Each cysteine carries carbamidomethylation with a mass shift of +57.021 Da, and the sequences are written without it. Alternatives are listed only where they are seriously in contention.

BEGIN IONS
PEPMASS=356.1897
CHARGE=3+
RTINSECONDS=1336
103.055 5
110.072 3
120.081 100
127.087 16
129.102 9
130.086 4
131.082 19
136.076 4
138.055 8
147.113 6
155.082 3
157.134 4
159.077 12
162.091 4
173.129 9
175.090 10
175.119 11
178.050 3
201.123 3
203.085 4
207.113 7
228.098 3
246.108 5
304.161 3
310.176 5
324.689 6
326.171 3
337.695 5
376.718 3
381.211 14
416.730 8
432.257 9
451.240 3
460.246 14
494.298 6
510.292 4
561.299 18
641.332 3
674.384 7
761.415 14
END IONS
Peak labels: Imm-F at 120.081 | internal SA-CO at 131.082 | y4+ at 561.299 | y6++ at 381.211 | y6+ at 761.415 | y8++ at 460.246 | internal SA at 159.077 | y1+ at 175.119 | y3+ at 432.257 | internal SI-CO at 173.129 | y7++ at 416.730 | y5+ at 674.384 | a2+ at 207.113 | y5++ at 337.695 | internal SAS at 246.108 | y2+ at 304.161 | internal SI at 201.123 | internal SAS-H2O at 228.098 | y8-H2O++ at 451.240
Putative peptide: FSASIEKER
Confidence: 99%
Mods: none | Molecular formula: C46H75N13O16 | Theoretical neutral mass: 1065.5455 Da | Error: +1.7 ppm | Explained intensity: 70% | Bond coverage: 8 of 8 | Measured neutral mass: 1065.547 Da | Residues the ladder does not order: none

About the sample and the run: The sample was sourced from Homo sapiens. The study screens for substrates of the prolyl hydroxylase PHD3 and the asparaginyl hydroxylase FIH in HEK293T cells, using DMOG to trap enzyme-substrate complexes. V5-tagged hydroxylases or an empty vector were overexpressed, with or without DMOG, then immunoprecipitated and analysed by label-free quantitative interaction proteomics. The sample: strain: HEK293T; medium: DMEM with 10% fetal calf serum and 2 mM glutamine; method: Q Exactive, HCD, label-free. enzyme=trypsin. Fragmentation used: HCD.